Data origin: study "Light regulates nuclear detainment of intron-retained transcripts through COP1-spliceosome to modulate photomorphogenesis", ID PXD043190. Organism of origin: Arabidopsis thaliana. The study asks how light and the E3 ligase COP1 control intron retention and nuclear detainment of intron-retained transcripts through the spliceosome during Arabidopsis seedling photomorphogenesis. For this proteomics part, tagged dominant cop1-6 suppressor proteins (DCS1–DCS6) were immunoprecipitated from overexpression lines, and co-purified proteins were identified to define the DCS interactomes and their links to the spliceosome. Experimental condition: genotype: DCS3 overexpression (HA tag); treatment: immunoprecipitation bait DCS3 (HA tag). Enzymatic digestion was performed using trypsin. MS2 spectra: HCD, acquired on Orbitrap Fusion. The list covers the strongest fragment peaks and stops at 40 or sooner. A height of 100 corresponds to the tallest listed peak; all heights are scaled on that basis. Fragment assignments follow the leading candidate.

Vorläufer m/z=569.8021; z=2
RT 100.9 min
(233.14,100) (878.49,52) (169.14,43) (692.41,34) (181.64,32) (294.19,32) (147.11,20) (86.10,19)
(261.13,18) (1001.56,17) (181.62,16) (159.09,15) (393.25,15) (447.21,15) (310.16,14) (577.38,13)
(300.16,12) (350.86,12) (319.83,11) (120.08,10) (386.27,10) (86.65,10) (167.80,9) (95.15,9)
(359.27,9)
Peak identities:
147.11: y1
294.19: y2
393.25: y3
577.38: y5
692.41: y6
878.49: y7
261.13: b2
447.21: b3
233.14: a2
300.16: int DAL
86.10: imm. L/I
120.08: imm. F
159.09: imm. W
Leading candidate: M[Oxidation]LWDALVFK
Chance of being right: 0.99
Modifications: oxidation on M1
Chemical formula: C55H83N11O13S
Intensity explained: 65%
Bonds covered: 6 of 8
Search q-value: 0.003
Precursor neutral mass: 1137.590 Da
Stretches of unproven order: M1-L2, A5-L6